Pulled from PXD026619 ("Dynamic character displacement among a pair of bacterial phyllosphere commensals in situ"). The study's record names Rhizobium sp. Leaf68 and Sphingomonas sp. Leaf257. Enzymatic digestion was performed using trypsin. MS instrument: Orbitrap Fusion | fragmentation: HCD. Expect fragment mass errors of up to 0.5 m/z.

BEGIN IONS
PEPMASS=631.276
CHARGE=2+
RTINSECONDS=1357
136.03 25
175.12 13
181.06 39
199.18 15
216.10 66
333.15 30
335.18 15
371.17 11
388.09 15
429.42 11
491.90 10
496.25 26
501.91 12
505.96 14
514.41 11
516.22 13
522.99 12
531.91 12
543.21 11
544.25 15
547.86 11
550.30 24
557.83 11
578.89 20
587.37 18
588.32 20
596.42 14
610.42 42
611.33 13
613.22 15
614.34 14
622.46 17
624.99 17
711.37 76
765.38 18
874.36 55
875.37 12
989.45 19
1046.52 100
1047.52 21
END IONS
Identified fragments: y1 +R 175.12; y3 +TG 333.15; y4 +Y 496.25; y5 +N 610.42; y6 +T 711.37; y7 +Y 874.36; y8 +D 989.45; y9 +G 1046.52; b2 +SQ 216.10; b4 +GD 388.09; y10-H2O(2+) 578.89; b2-NH3 199.18; b4-NH3 371.17; precursor-H2O(2+) 622.46; immonium Y 136.03; y5 isotope 611.33; y7 isotope 875.37; y9 isotope 1047.52
Suggested sequence: SQGDYTNYTGR [confident]
Modified residues: none; Elemental formula: C52H76N16O21; Monoisotopic mass: 1260.5371 Da; Matched intensity: 63%; Backbone bonds with an ion: 8 of 10; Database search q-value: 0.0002; Order not fixed by the main ion series: S1-Q2, T9-G10